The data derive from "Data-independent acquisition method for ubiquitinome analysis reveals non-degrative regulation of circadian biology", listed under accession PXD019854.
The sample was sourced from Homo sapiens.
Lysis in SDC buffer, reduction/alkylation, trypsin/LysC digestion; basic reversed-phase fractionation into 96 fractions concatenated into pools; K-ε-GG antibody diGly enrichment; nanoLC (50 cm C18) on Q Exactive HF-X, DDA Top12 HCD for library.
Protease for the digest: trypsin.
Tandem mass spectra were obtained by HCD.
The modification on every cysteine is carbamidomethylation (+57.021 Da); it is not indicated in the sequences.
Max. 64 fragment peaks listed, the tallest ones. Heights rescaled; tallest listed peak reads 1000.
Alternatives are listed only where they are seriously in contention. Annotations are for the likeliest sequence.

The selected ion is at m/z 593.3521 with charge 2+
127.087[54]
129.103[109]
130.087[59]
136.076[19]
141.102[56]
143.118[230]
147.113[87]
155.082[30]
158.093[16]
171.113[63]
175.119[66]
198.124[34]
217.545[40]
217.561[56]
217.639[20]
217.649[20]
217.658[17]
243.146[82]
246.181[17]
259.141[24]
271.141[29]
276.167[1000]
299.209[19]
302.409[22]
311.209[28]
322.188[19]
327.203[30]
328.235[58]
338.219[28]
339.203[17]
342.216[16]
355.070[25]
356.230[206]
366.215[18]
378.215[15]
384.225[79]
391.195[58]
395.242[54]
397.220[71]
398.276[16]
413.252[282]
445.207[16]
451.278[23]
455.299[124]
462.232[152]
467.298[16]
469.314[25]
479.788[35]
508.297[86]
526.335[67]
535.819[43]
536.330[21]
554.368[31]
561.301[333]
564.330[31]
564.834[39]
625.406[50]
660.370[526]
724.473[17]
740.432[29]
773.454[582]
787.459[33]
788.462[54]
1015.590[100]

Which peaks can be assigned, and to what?
y1 (175.119), y2 (276.167), y3 (391.195), y4 (462.232), y5 (561.301), y6 (660.370), y7 (773.454), y8 (1015.590), y8++ (508.297), b2 (171.113), b3 (413.252), b4 (526.335), b5 (625.406), b6 (724.473), y1-NH3 (158.093), y2-NH3 (259.141), y4-NH3 (445.207), b3-H2O (395.242), a2 (143.118), int(IK[GG]-CO) (328.235), int(IK[GG]) (356.230), int(K[GG]LV) (455.299), int(IK[GG]L) (469.314), int(K[GG]LVV) (554.368)

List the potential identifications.
- GIK[GG]LVVADTR, probability 99%

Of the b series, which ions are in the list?
b2, b3, b4, b5 and b6.

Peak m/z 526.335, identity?
m/z 526.335, ion b4, the first 4 residues (GIKL), charge 1+.